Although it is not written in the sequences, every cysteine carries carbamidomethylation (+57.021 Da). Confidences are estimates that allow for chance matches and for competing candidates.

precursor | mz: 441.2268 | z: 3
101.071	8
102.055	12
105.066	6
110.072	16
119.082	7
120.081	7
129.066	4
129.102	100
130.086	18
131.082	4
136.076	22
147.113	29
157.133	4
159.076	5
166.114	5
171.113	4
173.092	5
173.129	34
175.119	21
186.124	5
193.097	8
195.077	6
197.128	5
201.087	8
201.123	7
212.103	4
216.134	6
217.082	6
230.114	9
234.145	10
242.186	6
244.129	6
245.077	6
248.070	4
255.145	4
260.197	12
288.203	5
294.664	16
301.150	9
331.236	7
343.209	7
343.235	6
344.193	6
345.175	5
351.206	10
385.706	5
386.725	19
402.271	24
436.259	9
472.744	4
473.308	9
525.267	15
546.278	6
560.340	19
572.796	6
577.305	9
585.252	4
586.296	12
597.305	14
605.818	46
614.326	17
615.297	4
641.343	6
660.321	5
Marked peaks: y1-H2O+ = 129.102, y1+ = 147.113, y4+ = 402.271, y6+ = 560.340, y1-NH3+ = 130.086, y2+ = 260.197, immonium E = 102.055, y5+ = 473.308, y3+ = 331.236, b2+ = 242.186, b5+ = 615.297
Top candidate: LKDEEM(ox)SAAAIK [99%]
Modified residues: oxidation on M6 | Chemical formula: C55H96N14O21S | Calculated monoisotopic mass: 1320.6595 Da | Precursor error: -0.7 ppm | Matched intensity: 33% | Bonds covered: 8 of 11 | Taxon: Mus musculus | Order not fixed by the main ion series: L1-K2, D3-E5

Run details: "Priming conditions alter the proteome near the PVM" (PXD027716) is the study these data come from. Sample from Mus musculus. The study maps proteins near the Toxoplasma gondii parasitophorous vacuole membrane in infected mouse bone marrow-derived dendritic cells primed in different ways (unprimed, Pam3CSK4, IFN gamma, IFN gamma plus Pam3CSK4). Vacuole membrane regions or GBP2-positive vacuole regions were photo-biotinylated by AutoSTOMP, enriched and identified by label-free proteomics. Only one run is deposited here. Methanol-fixed infected cells (2 h post-infection) stained for GBP2 and T. gondii; AutoSTOMP 2-photon photo-biotinylation of target regions; urea/SDS lysis, streptavidin bead enrichment, SDS elution, trypsin digestion; label-free LC-MS/MS on Q Exactive HF. Sample details: strain: T. gondii ME49 expressing GFP and luciferase; material: bone marrow-derived dendritic cells; treatment: Toxoplasma gondii infection; time: 2 h post-infection. Proteolysis was carried out with trypsin. The mass spectrometer used was Q Exactive HF, with HCD as the fragmentation method.